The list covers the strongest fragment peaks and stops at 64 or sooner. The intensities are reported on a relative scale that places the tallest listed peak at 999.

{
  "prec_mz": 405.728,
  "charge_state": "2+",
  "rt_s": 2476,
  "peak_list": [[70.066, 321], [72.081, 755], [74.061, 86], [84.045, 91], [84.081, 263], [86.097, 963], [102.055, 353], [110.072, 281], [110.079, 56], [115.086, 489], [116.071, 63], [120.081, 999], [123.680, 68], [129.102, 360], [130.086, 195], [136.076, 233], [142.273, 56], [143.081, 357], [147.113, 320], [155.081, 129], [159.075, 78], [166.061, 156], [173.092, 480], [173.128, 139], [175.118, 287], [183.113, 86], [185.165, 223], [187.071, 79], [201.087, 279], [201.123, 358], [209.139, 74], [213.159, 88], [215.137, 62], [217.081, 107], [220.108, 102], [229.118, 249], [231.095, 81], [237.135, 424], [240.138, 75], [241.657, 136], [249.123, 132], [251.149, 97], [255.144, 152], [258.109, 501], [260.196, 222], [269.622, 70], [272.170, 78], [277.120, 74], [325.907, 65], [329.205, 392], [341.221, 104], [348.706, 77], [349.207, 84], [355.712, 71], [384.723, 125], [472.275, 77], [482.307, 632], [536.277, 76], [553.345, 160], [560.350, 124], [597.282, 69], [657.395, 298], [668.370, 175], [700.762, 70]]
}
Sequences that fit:
1. AADAPLPR, probability 99%
Modifications: none | Intensity explained: 31% | Cleavages seen: 5 of 7 | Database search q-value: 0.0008 | Source protein: GDP-fucose protein O-fucosyltransferase 4 (Fut11, Q8BHC9) | Protein positions: 125-132 | Organism: Mus musculus | Residues the ladder does not order: P5-L6
Fragment assignments: 86.097 is Imm-L/I | 482.307 is y4 | 258.109 is b3 | 115.086 is a2 | 143.081 is b2 | 70.066 is Imm-P | 175.118 is y1 | 668.370 is y6 | 553.345 is y5 | 255.144 is y2-NH3 | 241.657 is y4(2+) | 272.170 is y2

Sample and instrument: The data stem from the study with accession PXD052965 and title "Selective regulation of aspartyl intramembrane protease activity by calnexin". The origin of the sample is Mus musculus. The sample: material: testis; treatment: immunoprecipitation with anti-SPPL2c beads; extract: 0.5% DDM lysate, on-bead tryptic digest. The protease here was trypsin. The mass spectrometer used for acquisition was Q Exactive HF.